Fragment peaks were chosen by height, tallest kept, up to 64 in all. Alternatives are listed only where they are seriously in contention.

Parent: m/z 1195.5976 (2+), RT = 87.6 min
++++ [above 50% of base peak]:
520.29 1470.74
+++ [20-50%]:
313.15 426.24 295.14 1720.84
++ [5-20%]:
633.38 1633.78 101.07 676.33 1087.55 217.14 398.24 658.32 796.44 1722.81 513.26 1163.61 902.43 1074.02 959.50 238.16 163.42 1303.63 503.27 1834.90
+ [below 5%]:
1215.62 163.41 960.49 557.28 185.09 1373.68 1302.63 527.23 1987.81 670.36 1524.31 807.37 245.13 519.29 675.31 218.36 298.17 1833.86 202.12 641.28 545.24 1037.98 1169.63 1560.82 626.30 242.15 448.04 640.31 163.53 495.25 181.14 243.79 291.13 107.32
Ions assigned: 520.29 [y5], 1470.74 [y14], 313.15 [internal-PSQ], 426.24 [internal-IPSQ], 295.14 [internal-PSQ-H2O], 1720.84 [y16], 633.38 [y6], 1633.78 [y15], 101.07 [Q immonium], 676.33 [internal-PSQISY], 1087.55 [y10], 217.14 [a2], 796.44 [y7], 513.26 [internal-PSQIS], 902.43 [b8-H2O], 959.50 [y8], 238.16 [y2], 1303.63 [b12], 503.27 [y5-NH3], 1215.62 [y11], 557.28 [b5], 185.09 [internal-PS], 1373.68 [y13], 670.36 [b6], 245.13 [b2], 298.17 [internal-IPS], 242.15 [internal-QI], 181.14 [y1]
Candidate: MIPSQISYPASQGAYYIPGQGR(+6) (prob. 99%)
PTMs: a heavy SILAC label on R22
Elemental formula: C101[13C]6H162N28O32S
Calculated mass: 2389.1832 Da
Precursor error: -1.1 ppm
Explained intensity: 77%
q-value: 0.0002
Protein's organism: Homo sapiens
Residues whose order the peaks leave open: M1-I2, P3-Q5, A10-S11, G13-A14, P18-Q20

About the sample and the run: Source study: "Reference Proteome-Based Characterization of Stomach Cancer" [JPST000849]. Sample species: Homo sapiens. Conditions of this sample: strain: SNU-1; material: cells; health: stomach cancer; fraction: fraction 7. Proteolysis was carried out with trypsin. Fragmentation by HCD; spectra measured on Q Exactive.